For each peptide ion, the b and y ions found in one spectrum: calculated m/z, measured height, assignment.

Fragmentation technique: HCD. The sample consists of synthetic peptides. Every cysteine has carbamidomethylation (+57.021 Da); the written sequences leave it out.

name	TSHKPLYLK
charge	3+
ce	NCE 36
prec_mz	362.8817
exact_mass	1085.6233
 Product m/z    Intensity          ion
--------------------------------------
      147.11          999           y1
      189.09           84           b2
      260.20          471           y2
      268.68           53        y4 2+
      276.15           39        b5 2+
      326.15          103           b3
      423.26          346           y3
      454.24           49           b4
      536.34          108           y4
      633.40          309           y5
      761.49           80           y6

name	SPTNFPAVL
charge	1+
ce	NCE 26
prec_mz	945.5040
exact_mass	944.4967
 Product m/z    Intensity          ion
--------------------------------------
      185.09           19           b2
      231.17           37           y2
      286.14           11           b3
      302.21            6           y3
      399.26          490           y4
      400.18          189           b4
      546.33          169           y5
      547.25          999           b5
      644.30           56           b6
      660.37           28           y6
      715.34          162           b7
      761.42            8           y7
      814.41          457           b8
      858.47           24           y8

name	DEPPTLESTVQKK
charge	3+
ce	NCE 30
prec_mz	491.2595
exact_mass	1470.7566
 Product m/z    Intensity          ion
--------------------------------------
      147.11           56           y1
      245.08          149           b2
      251.67            7        y4 2+
      275.21           36           y2
      302.19            8        y5 2+
      342.13            5           b3
      345.71           24        y6 2+
      403.27           28           y3
      410.23          170        y7 2+
      466.77            8        y8 2+
      502.33           29           y4
      517.30           34        y9 2+
      565.82          311       y10 2+
      603.38           16           y5
      614.35          999       y11 2+
      690.41           41           y6
      819.46           35           y7
      932.54           31           y8
     1033.59           34           y9
     1130.64           27          y10

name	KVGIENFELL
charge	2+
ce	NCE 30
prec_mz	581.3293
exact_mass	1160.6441
 Product m/z    Intensity          ion
--------------------------------------
      132.10          397           y1
      228.17           19           b2
      245.19          450           y2
      285.19           10           b3
      321.18           14        b6 2+
      374.23           14           y3
      394.72           36        b7 2+
      398.28           87           b4
      459.24           77        b8 2+
      515.78           16        b9 2+
      521.30            6           y4
      527.32           71           b5
      641.36          167           b6
      788.43          263           b7
      917.47          999           b8
     1030.56          363           b9

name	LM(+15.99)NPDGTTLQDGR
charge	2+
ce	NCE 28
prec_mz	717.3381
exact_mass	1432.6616
 Product m/z    Intensity          ion
--------------------------------------
      175.12          167           y1
      232.14          223           y2
      261.13          593           b2
      347.17          247           y3
      375.17          320           b3
      475.23          140           y4
      530.26          224       y10 2+
      587.28          189       y11 2+
      588.31          107           y5
      660.80           29       y12 2+
      689.36          229           y6
      790.41           76           y7
      847.43          315           y8
      962.45          190           y9
     1059.51          999          y10
     1173.55          601          y11

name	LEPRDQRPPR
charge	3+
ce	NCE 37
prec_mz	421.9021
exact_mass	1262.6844
 Product m/z    Intensity          ion
--------------------------------------
      175.12          158           y1
      185.12           56        y3 2+
      243.13           31           b2
      263.17           20        y4 2+
      272.17           72           y2
      306.16            3        b5 2+
      327.20          999        y5 2+
      369.22          276           y3
      370.19           30        b6 2+
      384.71           30        y6 2+
      448.24           12        b7 2+
      496.29           54           b4
      511.29           32        y8 2+
      575.81            4        y9 2+
      611.31          304           b5
      768.41            5           y6

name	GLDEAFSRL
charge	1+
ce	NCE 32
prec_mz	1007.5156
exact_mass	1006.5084
 Product m/z    Intensity          ion
--------------------------------------
      286.14           78           b3
      288.20           35           y2
      375.24           56           y3
      415.18           54           b4
      486.22          117           b5
      522.30           41           y4
      593.34          350           y5
      633.29           55           b6
      722.38          999           y6
      876.42          202           b8

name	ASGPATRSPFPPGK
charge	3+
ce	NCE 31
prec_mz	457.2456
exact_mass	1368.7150
 Product m/z    Intensity          ion
--------------------------------------
      147.11          116           y1
      159.08          194           b2
      199.62           38        y4 2+
      204.13           45           y2
      301.19          278           y3
      313.15            7           b4
      321.68            9        y6 2+
      365.20           63        y7 2+
      398.24          999           y4
      443.25           32        y8 2+
      493.77          116        y9 2+
      529.29          392       y10 2+
      577.82          317       y11 2+
      606.33          542       y12 2+
      641.34           47           b7
      642.36           38           y6
      649.85          312       y13 2+
      729.39           68           y7
      885.49           12           y8
      986.54           42           y9
     1057.58           25          y10